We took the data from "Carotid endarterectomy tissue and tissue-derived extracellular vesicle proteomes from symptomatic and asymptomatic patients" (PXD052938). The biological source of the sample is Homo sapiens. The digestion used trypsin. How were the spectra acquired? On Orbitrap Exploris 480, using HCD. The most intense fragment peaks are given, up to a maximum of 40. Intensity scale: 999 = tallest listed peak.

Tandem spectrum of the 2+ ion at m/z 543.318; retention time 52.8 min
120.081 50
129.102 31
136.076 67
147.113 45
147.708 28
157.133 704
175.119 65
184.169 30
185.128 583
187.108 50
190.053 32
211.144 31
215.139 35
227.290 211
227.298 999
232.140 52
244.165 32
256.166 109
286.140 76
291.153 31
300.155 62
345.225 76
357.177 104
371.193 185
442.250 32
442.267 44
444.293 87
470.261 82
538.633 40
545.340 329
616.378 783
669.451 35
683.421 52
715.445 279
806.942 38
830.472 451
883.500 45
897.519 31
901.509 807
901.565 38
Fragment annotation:
157.133  a(2)
175.119  y(1)
185.128  b(2)
232.140  y(2)
256.166  b(3)
286.140  ADV internal
300.155  LAD internal
345.225  y(3)
357.177  ADVA internal
371.193  b(4)
442.250  y(9)-H2O^2
442.267  a(5)
444.293  y(4)
470.261  b(5)
545.340  y(5)
616.378  y(6)
715.445  y(7)
830.472  y(8)
883.500  y(9)-H2O
901.509  y(9)
Leading candidate: ALADVATVLGR [near certain]
Modified residues: none; Formula: C47H84N14O15; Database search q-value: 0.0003; From protein: Nicastrin (NCSTN, Q92542); Residues: 486-496; Organism: Homo sapiens